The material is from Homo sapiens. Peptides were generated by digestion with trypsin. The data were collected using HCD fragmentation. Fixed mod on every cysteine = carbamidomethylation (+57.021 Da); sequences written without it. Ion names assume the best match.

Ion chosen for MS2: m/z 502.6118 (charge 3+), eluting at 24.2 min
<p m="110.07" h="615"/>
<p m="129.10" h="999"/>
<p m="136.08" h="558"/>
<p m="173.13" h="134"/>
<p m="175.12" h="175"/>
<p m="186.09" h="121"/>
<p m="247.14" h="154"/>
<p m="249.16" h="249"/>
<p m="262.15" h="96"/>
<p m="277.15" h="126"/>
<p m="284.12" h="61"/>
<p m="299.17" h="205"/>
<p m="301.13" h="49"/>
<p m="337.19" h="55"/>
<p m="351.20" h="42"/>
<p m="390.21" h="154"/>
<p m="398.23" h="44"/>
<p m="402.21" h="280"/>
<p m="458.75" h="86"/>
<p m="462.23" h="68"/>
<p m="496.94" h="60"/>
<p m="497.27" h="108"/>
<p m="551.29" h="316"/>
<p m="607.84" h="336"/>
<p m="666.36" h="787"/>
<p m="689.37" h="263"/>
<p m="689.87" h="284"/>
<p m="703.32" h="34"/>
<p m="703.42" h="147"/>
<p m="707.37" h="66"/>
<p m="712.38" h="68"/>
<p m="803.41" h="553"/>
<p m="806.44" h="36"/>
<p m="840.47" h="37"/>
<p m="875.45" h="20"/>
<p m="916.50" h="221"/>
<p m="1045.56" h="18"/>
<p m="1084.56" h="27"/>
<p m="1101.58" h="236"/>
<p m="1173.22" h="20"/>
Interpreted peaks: 110.07 [H immonium]; 136.08 [Y immonium]; 175.12 [y_1]; 186.09 [GQ internal]; 249.16 [YL-CO internal]; 262.15 [y_2]; 277.15 [YL internal]; 299.17 [LGQ internal]; 301.13 [HY internal]; 390.21 [y_3]; 402.21 [y_6++]; 458.75 [y_7++]; 462.23 [YLGQ internal]; 496.94 [precursor-NH3+++]; 497.27 [precursor-NH3+++ iso1]; 551.29 [y_9++]; 607.84 [y_10++]; 666.36 [y_5]; 689.37 [y_11++]; 689.87 [y_11++ iso1]; 703.42 [b_6]; 803.41 [y_6]; 840.47 [b_7]; 916.50 [y_7]; 1084.56 [y_9-NH3]; 1101.58 [y_9]
Shortlist:
1) KYLGQLHYLQSR	0.99
PTMs: none | Calculated monoisotopic mass: 1504.8150 Da | Intensity explained: 78% | Bonds covered: 9 of 11 | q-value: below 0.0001